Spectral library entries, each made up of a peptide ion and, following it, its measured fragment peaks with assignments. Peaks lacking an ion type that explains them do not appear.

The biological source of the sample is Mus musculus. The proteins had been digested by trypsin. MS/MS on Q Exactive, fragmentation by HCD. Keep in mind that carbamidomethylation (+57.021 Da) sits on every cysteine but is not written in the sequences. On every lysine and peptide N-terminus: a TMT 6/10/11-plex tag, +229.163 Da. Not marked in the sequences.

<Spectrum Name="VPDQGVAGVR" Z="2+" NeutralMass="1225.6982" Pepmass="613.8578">
<mass_to_charge>953.526 898.473 825.466 801.421 797.471 726.398 686.393 558.336 541.318 398.167 385.219 341.145 329.238 314.182 301.243 230.170 213.087 175.119 158.092 112.087</mass_to_charge>
<y>51 573 38 50 48 100 426 45 134 44 51 52 408 43 495 999 47 402 96 48</y>
<ion>"b8" "y9" "b6" "y8" "a6" "b5" "y7" "y6" "b3" "PDQG internal" "y4-NH3" "PDQ internal" "b1" "y3-NH3" "a1" "tag ion" "PD internal" "y1" "y1-NH3" "immonium R-NH3"</ion>
</Spectrum>
Match probability: 99%

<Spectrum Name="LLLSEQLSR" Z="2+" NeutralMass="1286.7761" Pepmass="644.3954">
<mass_to_charge>945.535 913.553 832.449 785.495 719.366 656.454 569.421 503.293 456.337 343.254 315.259 245.124 230.170 175.119 158.092 112.087 101.071</mass_to_charge>
<y>127 129 81 118 69 84 134 94 150 352 223 74 999 359 115 67 82</y>
<ion>"y8" "b6" "y7" "b5" "y6" "b4" "b3" "y4" "b2" "b1" "a1" "y2-NH3" "tag ion" "y1" "y1-NH3" "immonium R-NH3" "immonium Q"</ion>
</Spectrum>
Match probability: 99%

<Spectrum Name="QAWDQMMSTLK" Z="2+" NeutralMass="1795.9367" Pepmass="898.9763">
<mass_to_charge>1439.717 1182.605 1120.509 1067.577 989.469 939.518 858.429 808.478 730.370 677.438 615.343 590.406 489.359 429.265 401.270 376.275 358.228 330.233 230.170</mass_to_charge>
<y>74 87 80 128 148 86 195 132 427 173 102 116 146 332 99 512 499 214 999</y>
<ion>"y10" "y8" "b7" "y7" "b6" "y6" "b5" "y5" "b4" "y4" "b3" "y3" "y2" "b2" "a2" "y1" "b1" "a1" "tag ion"</ion>
</Spectrum>
Match probability: 99%